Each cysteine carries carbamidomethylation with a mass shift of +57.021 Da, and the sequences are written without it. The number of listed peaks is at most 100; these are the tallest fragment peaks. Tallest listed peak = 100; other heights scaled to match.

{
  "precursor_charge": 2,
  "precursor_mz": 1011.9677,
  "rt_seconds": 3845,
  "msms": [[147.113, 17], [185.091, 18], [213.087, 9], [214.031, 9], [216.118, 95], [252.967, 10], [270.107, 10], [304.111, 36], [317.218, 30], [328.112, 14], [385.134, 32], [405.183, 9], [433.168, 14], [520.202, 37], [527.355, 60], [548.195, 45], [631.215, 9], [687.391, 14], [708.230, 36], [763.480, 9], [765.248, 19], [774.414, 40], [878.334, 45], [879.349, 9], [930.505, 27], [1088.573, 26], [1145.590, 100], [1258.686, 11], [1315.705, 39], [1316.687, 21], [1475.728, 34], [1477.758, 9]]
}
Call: DPDGYCGLGGTGVSCPLGIK - 99%
Elemental formula: C85H135N23O30S2
Intensity explained: 76%
Backbone bonds with an ion: 14 of 19
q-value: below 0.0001
From protein: Mitochondrial peptide methionine sulfoxide reductase (MSRA, P54149)
Protein's organism: Bos taurus
Precursor neutral mass: 2021.921 Da
Peaks accounted for: 147.113 is y1, 185.091 is a2, 213.087 is b2, 270.107 is internal-PDG, 317.218 is y3, 328.112 is b3, 385.134 is b4, 433.168 is internal-PDGY, 520.202 is a5, 527.355 is y5, 548.195 is b5, 687.391 is y6, 708.230 is b6, 765.248 is b7, 774.414 is y7, 878.334 is b8, 930.505 is y9, 1088.573 is y11, 1145.590 is y12, 1258.686 is y13, 1315.705 is y14, 1475.728 is y15

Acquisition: Organism(s): Bos taurus. Experimental condition: material: anterior pituitary; treatment: high plane of nutrition; time: 21 weeks of age. Cleavage enzyme: trypsin. Instrument: Q Exactive HF; fragmentation: HCD.